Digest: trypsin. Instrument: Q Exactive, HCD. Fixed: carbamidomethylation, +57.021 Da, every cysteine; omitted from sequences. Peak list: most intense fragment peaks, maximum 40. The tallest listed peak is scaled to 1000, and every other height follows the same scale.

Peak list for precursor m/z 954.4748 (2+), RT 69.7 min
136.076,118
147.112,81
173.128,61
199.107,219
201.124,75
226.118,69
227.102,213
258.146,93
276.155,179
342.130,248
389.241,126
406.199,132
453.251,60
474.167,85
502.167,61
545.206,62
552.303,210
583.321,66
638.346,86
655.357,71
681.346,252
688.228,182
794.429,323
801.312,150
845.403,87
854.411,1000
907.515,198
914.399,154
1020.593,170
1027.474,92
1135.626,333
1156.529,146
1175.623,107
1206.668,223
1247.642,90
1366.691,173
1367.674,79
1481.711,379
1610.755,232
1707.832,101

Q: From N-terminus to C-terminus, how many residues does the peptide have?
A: Its length is 16 residues.

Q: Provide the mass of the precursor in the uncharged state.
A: M = (m/z − 1.00728) × 2 = 1906.935 Da.

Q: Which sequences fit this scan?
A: LSPEDCADLILEYIEK (high)

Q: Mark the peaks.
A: 147.112 y(1)+, 276.155 y(2)+, 389.241 y(3)+, 552.303 y(4)+, 681.346 y(5)+, 794.429 y(6)+, 907.515 y(7)+, 1020.593 y(8)+, 1135.626 y(9)+, 1206.668 y(10)+, 1366.691 y(11)+, 1481.711 y(12)+, 1610.755 y(13)+, 1707.832 y(14)+, 854.411 y(14)++, 201.124 b(2)+, 258.146 y(2)-H2O+, 845.403 y(14)-H2O++, 173.128 a(2)+, 199.107 PE-CO internal, 227.102 PE internal, 342.130 PED internal, 406.199 LEY internal, 688.228 PEDCAD internal, 136.076 imm(Y)

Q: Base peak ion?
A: The peak at m/z 854.411 comes from y(14)++, that is, the last 14 residues (PEDCADLILEYIEK), charge 2+.

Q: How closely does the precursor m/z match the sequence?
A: Error in ppm: +6.1 (calculated m/z 954.4690).